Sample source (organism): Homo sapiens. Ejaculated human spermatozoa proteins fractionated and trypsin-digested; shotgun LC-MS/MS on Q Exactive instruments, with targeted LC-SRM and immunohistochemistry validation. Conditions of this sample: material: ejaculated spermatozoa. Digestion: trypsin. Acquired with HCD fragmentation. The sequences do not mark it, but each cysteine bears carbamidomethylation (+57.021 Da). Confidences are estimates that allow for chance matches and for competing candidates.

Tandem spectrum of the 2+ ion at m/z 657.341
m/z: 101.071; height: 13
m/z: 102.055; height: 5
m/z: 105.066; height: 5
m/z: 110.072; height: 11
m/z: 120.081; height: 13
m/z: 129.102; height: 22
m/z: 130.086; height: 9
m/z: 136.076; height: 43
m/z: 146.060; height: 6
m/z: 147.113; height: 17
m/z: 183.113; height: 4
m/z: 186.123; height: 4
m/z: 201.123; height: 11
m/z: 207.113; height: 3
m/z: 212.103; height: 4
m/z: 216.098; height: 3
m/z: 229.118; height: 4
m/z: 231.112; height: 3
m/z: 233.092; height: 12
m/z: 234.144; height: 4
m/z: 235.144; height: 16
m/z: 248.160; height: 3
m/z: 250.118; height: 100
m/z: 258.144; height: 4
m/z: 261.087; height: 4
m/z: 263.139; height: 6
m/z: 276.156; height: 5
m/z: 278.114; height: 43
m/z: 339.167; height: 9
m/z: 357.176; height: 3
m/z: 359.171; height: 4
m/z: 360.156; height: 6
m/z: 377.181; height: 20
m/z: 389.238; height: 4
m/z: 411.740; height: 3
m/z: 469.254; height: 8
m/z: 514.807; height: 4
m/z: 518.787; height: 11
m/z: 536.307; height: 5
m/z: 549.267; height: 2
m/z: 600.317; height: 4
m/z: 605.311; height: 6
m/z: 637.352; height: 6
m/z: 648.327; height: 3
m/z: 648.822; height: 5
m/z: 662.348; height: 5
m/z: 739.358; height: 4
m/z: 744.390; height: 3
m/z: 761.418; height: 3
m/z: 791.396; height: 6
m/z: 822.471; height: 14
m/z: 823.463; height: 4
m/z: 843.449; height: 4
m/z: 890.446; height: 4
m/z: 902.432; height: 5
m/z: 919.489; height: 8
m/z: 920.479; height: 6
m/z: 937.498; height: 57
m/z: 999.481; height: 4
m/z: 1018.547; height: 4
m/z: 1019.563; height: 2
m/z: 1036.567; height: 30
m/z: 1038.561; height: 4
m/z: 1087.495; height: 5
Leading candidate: NYVN(+0.98)GKTFLEK [99%]
Mods: deamidation on N4
Formula: C60H92N14O19
Calculated monoisotopic mass: 1312.6663 Da
Protein: Proteasome subunit alpha type-2 (PSMA2, P25787)
Protein positions: 166-176
Species: Homo sapiens
Measured neutral mass: 1312.667 Da
Annotation: [(102.055, "immonium E"), (120.081, "immonium F"), (129.102, "y(1)-H2O"), (130.086, "y(1)-NH3"), (136.076, "immonium Y"), (147.113, "y(1)"), (186.123, "internal-GK"), (235.144, "internal-YV-CO"), (250.118, "a(2)"), (258.144, "y(2)-H2O"), (261.087, "b(2)-NH3"), (263.139, "internal-YV"), (276.156, "y(2)"), (278.114, "b(2)"), (339.167, "b(6)++"), (359.171, "b(3)-H2O"), (360.156, "b(3)-NH3"), (377.181, "b(3)"), (389.238, "y(3)"), (411.740, "y(7)++"), (469.254, "y(8)++"), (518.787, "y(9)++"), (536.307, "y(4)"), (600.317, "y(10)++"), (637.352, "y(5)"), (648.822, "precursor-NH3++"), (822.471, "y(7)"), (919.489, "y(8)-H2O"), (920.479, "y(8)-NH3"), (937.498, "y(8)"), (1018.547, "y(9)-H2O"), (1036.567, "y(9)")]